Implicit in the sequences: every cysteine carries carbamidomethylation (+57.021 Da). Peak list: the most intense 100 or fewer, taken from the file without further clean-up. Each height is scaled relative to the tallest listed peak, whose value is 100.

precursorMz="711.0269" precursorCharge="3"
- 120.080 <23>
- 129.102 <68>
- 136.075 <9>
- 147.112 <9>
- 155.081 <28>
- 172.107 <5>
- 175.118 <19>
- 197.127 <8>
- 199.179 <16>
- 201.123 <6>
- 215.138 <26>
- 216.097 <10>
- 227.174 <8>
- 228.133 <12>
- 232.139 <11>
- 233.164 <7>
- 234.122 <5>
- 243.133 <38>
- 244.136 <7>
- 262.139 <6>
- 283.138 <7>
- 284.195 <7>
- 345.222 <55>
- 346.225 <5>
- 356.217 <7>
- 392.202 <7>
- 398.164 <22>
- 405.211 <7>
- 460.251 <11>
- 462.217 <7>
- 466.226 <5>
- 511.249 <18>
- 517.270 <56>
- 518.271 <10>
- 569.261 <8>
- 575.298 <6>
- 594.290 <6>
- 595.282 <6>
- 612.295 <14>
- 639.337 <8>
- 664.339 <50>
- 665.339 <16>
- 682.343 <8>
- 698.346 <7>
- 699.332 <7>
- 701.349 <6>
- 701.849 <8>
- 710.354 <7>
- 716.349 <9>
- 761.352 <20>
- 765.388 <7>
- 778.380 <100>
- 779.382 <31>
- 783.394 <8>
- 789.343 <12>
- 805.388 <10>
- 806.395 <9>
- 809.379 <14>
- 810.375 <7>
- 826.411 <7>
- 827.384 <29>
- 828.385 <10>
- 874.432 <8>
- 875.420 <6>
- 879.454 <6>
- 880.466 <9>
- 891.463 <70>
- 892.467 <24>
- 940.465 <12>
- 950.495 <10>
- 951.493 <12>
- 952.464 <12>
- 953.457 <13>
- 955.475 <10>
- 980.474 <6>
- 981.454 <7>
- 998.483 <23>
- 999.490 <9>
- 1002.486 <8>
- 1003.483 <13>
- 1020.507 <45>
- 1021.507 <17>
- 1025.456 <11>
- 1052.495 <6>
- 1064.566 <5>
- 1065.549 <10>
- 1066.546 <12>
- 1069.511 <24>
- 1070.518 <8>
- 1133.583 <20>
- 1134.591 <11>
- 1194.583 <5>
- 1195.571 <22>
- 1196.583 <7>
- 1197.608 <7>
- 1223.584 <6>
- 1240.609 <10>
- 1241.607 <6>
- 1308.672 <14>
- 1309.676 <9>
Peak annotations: y1 +R = 175.118; y2 +G = 232.139; y3 +L = 345.222; y4 +D = 460.251; y5 +G = 517.270; y6 +F = 664.339; y7 +N = 778.380; y8 +I = 891.463; y9 +E = 1020.507; y10 +L = 1133.583; y18(2+) = 980.474; b1 +[Carbamyl]-K = 172.107; b5 = 569.261; b6 +I = 682.343; b7 +T = 783.394; b7(2+) = 392.202; b9 +SQ = 998.483; b11 +LE = 1240.609; y7-NH3 = 761.352; y8-NH3 = 874.432; y9-H2O = 1002.486; y9-NH3 = 1003.483; b7-H2O = 765.388; b9-NH3 = 981.454; b11-NH3 = 1223.584; b11-NH3(2+) = 612.295; internal IT-H2O = 197.127; internal IT = 215.138; internal SQ = 216.097; internal IN = 228.133; internal LE = 243.133; internal PAN = 283.138; internal LEI = 356.217; internal PAND = 398.164; internal PANDI = 511.249; F immonium = 120.080; internal LE 13C = 244.136; y3 13C = 346.225; y5 13C = 518.271; y6 13C = 665.339; y7 13C = 779.382; y8 13C = 892.467; b9 13C = 999.490; y9 13C = 1021.507; y10 13C = 1134.591; b11 13C = 1241.607
Proposed peptides: {"[Carbamyl]-KPANDITSQLEINFGDLGR": "high, 99%"}
Mods: carbamylation on the N-terminus
Molecular formula: C91H147N27O32
Monoisotopic mass: 2130.0705 Da
Precursor mass error: -5.5 ppm
Explained intensity: 61%
Species: Homo sapiens

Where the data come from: The material is from Homo sapiens. Recorded for this sample: run type: fraction series; strain: HEK293; material: cells; dose: 1 mg peptide; fraction: 01. Cleavage enzyme: trypsin. Fragmentation used: HCD.